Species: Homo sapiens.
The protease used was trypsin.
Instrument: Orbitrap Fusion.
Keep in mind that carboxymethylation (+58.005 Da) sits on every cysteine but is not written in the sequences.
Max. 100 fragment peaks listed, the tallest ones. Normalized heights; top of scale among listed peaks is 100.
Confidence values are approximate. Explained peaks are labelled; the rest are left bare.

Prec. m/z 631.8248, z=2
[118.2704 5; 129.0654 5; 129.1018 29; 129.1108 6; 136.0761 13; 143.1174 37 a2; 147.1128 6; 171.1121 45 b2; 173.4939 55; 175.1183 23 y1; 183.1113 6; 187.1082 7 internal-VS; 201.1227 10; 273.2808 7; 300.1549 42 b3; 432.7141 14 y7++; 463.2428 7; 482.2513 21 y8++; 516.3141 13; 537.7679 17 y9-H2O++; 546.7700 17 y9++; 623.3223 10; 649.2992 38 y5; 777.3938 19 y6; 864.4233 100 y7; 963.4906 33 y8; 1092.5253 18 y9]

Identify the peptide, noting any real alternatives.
{"GLEVSKCEIAR": "high, 99%"}

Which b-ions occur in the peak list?
b2 and b3.

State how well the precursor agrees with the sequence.
The m/z should be 631.8241 in theory, so the error is +1.1 ppm.